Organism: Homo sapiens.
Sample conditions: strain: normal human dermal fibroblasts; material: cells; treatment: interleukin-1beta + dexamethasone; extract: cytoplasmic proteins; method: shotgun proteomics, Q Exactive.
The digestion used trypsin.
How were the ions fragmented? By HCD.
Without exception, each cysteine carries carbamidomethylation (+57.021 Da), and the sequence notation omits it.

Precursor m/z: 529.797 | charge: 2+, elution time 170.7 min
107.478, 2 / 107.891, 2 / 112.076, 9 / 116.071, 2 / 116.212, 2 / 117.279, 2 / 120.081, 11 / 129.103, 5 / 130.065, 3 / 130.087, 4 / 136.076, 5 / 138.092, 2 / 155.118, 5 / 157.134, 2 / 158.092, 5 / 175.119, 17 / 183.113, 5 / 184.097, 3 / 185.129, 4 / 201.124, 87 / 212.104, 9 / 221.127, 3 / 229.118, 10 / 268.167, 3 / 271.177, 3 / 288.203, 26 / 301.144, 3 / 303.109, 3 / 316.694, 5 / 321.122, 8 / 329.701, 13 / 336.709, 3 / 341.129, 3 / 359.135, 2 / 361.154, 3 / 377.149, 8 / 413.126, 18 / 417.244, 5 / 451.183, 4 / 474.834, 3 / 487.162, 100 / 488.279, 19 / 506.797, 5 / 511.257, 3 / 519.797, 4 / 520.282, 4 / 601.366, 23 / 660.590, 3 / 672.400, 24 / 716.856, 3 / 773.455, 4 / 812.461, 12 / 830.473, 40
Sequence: N(+0.98)LGTALAELR (0.99)
Elemental formula: C45H79N13O16
Monoisotopic mass: 1057.5768 Da
Protein's organism: Homo sapiens
Peak annotations: 175.119 (y1), 288.203 (y2), 417.244 (y3), 488.279 (y4), 601.366 (y5), 672.400 (y6), 336.709 (y6++), 773.455 (y7), 830.473 (y8), 229.118 (b2), 158.092 (y1-NH3), 271.177 (y2-NH3), 812.461 (y8-H2O), 201.124 (a2), 157.134 (int AL-CO), 185.129 (int AL)